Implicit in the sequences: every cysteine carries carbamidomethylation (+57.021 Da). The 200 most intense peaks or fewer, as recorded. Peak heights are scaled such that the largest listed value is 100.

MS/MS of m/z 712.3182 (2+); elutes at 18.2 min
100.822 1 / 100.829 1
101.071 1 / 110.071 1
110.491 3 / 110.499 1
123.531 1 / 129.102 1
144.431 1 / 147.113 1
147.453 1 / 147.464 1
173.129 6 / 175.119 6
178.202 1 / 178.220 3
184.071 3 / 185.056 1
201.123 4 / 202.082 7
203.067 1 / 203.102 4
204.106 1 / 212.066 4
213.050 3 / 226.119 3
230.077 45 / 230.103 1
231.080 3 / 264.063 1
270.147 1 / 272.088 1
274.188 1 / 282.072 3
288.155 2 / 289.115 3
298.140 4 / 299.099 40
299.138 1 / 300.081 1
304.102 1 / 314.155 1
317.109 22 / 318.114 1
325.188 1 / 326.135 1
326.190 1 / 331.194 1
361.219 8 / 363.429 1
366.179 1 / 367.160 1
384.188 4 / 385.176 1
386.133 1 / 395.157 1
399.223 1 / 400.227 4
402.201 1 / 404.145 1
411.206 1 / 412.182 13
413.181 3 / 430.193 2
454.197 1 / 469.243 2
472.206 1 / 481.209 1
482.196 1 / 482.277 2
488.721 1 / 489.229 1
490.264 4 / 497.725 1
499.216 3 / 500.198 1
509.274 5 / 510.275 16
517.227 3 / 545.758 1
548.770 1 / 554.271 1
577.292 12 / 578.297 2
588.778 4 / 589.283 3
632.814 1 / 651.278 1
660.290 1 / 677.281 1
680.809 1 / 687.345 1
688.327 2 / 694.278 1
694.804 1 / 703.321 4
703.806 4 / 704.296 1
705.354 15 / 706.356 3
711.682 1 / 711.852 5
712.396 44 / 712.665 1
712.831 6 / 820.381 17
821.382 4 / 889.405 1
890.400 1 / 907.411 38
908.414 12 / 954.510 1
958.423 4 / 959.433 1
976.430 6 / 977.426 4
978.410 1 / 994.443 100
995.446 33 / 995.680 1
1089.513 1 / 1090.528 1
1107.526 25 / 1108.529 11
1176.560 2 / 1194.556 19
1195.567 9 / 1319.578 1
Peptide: NDSLSSDQSESVR 0.99
PTMs: none
Monoisotopic mass: 1422.6223 Da
Mass error: -0.3 ppm
Intensity explained: 77%
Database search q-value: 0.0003
Measured neutral mass: 1422.622 Da
Labelled peaks:
mz,ion
101.071,Q immonium
173.129,internal SL-CO
175.119,y1
185.056,internal DS-H2O
201.123,internal SL
202.082,a2
203.067,internal DS
212.066,b2-H2O
213.050,b2-NH3
230.077,b2
231.080,b2 13C
270.147,internal SLS-H2O
274.188,y2
288.155,internal SLS
289.115,a3
299.099,b3-H2O
300.081,b3-NH3
317.109,b3
318.114,b3 13C
361.219,y3
402.201,a4
412.182,b4-H2O
413.181,b4-H2O 13C
430.193,b4
488.721,y9-H2O(2+)
489.229,a5
490.264,y4
497.725,y9(2+)
499.216,b5-H2O
500.198,b5-NH3
517.227,b5
545.758,y10-NH3(2+)
554.271,y10(2+)
577.292,y5
578.297,y5 13C
588.778,y11-H2O(2+)
589.283,y11-H2O(2+) 13C
687.345,y6-H2O
688.327,y6-NH3
703.321,p-H2O(2+)
703.806,p-NH3(2+)
704.296,p-NH3(2+) 13C
705.354,y6
706.356,y6 13C
820.381,y7
821.382,y7 13C
889.405,y8-H2O
890.400,y8-H2O 13C
907.411,y8
908.414,y8 13C
976.430,y9-H2O
977.426,y9-H2O 13C
994.443,y9
995.446,y9 13C
1089.513,y10-H2O
1090.528,y10-H2O 13C
1107.526,y10
1108.529,y10 13C
1176.560,y11-H2O
1194.556,y11
1195.567,y11 13C

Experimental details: The sample: run type: standard; material: synthetic tryptic peptide pool. Note that the data were acquired on Orbitrap Fusion ETD with HCD fragmentation. Material: synthetic peptides.